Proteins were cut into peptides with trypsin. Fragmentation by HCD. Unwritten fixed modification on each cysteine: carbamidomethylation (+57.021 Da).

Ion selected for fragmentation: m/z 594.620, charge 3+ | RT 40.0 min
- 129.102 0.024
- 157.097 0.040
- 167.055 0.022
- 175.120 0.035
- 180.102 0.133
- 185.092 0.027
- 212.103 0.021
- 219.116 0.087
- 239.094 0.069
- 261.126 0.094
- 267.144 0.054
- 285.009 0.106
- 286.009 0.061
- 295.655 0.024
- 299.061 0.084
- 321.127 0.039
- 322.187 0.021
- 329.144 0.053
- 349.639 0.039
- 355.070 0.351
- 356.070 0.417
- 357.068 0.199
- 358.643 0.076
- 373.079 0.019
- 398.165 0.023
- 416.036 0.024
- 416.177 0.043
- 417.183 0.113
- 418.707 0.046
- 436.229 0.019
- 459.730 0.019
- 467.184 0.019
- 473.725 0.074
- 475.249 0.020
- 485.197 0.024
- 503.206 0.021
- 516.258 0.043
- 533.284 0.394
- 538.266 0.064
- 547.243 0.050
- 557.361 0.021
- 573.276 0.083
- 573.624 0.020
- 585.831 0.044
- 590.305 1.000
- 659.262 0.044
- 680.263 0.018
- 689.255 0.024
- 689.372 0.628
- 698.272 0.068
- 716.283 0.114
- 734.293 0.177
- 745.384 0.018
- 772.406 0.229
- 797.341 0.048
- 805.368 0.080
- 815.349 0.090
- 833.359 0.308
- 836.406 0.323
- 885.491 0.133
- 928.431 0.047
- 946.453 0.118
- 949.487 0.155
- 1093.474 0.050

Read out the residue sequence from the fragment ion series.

The precursor appears at m/z 594.620 with charge 3+; its neutral mass is 1780.838 Da.

y series, reading in from the C-terminus, initial value water plus a proton (19.018):
y1 175.120: +156.102 = R
y2 322.187: +147.067 = F
y3 436.229: +114.042 = N
y4 533.284: +97.055 = P
y5 590.305: +57.021 = G
y6 689.372: +99.067 = V
y7 836.406: +147.034 = M(+15.99)
y8 949.487: +113.081 = L/I
End of the y ladder to MH+: 832.36 = residues left unassigned

Starting from a proton (1.007), the b series reads from the N-terminus:
b2 185.092: +184.085 = a gap that may be P + S (this step gives no order)
b4 329.144: +144.052 = a gap that may be G + S (this step gives no order)
b5 416.177: +87.033 = S
b6 503.206: +87.029 = S
b? 734.293: +231.087 = a gap that may be A + C(+57.02) (this step gives no order)
b? 833.359: +99.066 = V
b? 946.453: +113.094 = L/I
b? 1093.474: +147.021 = M(+15.99)

Result: [184.085][144.052]SS[231.087]VLM[Oxidation]VGPNFR, incomplete where a mass is shown. L = Leu or Ile.

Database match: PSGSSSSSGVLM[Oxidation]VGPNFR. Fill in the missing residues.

184.085: PS, 184.085 by calculation
144.052: GS, 144.053 by calculation
231.087: SSG, 231.086 by calculation
Whole peptide: calculated 1780.841 Da, measured 1780.838.

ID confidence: high
Interpreted peaks: 175.120 -> y1, 322.187 -> y2, 436.229 -> y3, 533.284 -> y4, 267.144 -> y4++, 590.305 -> y5, 295.655 -> y5++, 689.372 -> y6, 836.406 -> y7, 418.707 -> y7++, 949.487 -> y8, 475.249 -> y8++, 185.092 -> b2, 329.144 -> b4, 416.177 -> b5, 503.206 -> b6, 734.293 -> b9, 833.359 -> b10, 946.453 -> b11, 1093.474 -> b12, 516.258 -> y4-NH3, 573.276 -> y5-NH3, 772.406 -> y7-CH4SO, 885.491 -> y8-CH4SO, 398.165 -> b5-H2O, 485.197 -> b6-H2O, 659.262 -> b8-H2O, 716.283 -> b9-H2O, 815.349 -> b10-H2O, 928.431 -> b11-H2O, 157.097 -> a2, 805.368 -> a10, 212.103 -> PN internal, 261.126 -> LM[Oxidation] internal